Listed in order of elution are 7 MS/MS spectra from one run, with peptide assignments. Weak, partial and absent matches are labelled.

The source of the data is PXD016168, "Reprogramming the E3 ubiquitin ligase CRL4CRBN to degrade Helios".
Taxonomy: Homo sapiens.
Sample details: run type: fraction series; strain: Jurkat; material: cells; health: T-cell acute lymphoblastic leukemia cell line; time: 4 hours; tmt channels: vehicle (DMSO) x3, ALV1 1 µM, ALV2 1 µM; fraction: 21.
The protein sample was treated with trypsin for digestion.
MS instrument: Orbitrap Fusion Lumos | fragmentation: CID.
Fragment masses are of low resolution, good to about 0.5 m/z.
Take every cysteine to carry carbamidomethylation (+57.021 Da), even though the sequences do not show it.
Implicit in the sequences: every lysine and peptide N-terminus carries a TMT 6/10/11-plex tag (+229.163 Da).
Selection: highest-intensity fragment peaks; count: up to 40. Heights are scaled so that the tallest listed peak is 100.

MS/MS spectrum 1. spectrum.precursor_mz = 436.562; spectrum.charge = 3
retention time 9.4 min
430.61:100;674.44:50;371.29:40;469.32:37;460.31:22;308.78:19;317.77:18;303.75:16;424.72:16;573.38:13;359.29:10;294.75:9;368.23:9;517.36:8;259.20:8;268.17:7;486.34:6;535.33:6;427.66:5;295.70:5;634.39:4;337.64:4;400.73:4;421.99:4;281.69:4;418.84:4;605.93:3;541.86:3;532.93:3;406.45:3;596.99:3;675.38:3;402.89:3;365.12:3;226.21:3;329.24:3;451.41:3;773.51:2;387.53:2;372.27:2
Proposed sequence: not identified

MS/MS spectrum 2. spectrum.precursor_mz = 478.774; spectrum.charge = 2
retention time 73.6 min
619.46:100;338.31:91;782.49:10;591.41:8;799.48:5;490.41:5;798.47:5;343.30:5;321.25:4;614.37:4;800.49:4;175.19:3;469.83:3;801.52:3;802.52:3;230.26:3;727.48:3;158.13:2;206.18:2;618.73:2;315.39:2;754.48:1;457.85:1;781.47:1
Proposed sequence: no peptide assigned

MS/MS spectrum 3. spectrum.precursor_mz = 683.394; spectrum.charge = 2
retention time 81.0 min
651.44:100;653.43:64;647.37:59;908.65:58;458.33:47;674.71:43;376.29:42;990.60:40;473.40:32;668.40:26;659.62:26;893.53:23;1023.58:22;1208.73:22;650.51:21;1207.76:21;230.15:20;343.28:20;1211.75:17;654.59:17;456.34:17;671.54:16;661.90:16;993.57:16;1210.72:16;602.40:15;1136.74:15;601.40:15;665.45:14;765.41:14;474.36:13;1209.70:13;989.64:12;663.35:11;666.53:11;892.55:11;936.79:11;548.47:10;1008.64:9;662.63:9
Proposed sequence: no confident match

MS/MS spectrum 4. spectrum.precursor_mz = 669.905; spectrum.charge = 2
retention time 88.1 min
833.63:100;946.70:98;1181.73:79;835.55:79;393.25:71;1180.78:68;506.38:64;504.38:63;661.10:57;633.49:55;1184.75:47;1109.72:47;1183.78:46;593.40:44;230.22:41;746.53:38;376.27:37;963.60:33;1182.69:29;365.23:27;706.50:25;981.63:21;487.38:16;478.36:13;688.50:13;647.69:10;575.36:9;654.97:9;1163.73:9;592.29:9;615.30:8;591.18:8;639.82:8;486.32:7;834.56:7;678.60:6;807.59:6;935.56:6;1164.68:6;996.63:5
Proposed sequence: YLSLEQK
How sure: highly likely
Explained intensity: 66%; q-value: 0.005
Peak identities:
376.27 y1
504.38 y2
633.49 y3
746.53 y4
833.63 y5
946.70 y6
393.25 b1
506.38 b2
593.40 b3
706.50 b4
835.55 b5
963.60 b6
486.32 y2-18
487.38 y2-17
575.36 b3-18
688.50 b4-18
365.23 a1
478.36 a2
678.60 a4
807.59 a5
935.56 a6
661.10 prec-18^2+
834.56 y5 isotope

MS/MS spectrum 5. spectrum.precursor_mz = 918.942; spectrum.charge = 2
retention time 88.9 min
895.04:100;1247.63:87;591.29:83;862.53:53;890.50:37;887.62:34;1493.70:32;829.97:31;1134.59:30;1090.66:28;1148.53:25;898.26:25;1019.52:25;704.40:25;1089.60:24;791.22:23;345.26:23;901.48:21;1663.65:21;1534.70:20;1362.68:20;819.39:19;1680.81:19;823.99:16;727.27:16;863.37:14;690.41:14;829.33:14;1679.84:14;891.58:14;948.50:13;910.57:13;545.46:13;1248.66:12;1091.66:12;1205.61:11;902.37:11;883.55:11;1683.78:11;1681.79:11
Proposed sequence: none found

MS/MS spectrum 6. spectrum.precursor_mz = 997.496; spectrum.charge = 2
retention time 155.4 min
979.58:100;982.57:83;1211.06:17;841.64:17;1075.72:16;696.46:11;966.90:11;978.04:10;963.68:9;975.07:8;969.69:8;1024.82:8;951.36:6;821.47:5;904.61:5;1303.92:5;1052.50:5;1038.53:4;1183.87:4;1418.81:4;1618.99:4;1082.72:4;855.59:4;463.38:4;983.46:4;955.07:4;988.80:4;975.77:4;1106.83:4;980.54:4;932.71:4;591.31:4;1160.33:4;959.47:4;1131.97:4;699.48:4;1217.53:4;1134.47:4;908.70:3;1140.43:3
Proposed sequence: not identified

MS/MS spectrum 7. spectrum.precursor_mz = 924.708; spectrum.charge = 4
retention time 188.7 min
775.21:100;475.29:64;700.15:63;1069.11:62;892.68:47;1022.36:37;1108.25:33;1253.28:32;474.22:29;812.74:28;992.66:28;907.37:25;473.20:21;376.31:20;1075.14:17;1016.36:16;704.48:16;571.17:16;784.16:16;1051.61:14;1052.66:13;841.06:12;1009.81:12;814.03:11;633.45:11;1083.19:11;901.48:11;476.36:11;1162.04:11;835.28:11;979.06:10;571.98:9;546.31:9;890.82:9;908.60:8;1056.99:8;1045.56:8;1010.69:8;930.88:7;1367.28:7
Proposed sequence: FNVGEDCPVFDGLFEFCQLSTGGSVASAVK
How sure: highly likely
Explained intensity: 20%; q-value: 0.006
Peak identities:
376.31 y1
475.29 y2
546.31 y3
633.45 y4
704.48 y5
1051.61 b7
474.22 b2-17 or y8^2+
476.36 y2 isotope